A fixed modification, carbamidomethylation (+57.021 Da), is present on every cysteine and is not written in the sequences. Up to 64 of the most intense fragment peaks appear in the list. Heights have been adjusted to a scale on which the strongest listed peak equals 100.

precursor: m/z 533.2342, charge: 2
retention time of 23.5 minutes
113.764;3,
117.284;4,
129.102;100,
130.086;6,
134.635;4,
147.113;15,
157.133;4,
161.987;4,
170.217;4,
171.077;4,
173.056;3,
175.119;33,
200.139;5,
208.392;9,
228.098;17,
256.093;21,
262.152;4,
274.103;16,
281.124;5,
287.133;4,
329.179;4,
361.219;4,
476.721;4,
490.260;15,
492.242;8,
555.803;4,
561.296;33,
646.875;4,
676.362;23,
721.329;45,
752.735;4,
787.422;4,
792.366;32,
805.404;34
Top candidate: DGTACAEVSR [confident, 99%]
Mods: only the fixed ones | Explained intensity: 43% | Cleavages seen: 8 of 9 | Protein: Lanosterol synthase (LSS, P48449) | Taxon: Homo sapiens
Peak annotations: y1 (175.12) | y2 (262.15) | y3 (361.22) | y4 (490.26) | y5 (561.30) | y6 (721.33) | y7 (792.37) | b2 (173.06) | b3 (274.10) | b3-H2O (256.09)

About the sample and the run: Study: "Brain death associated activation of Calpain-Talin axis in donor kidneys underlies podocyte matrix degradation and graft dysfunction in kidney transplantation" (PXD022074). Sampled organism(s): Homo sapiens. Recorded for this sample: run type: fraction series; material: kidney cortex biopsy, pooled; fraction: gel slice 09. Enzyme: trypsin. Instrument of acquisition: Q Exactive HF.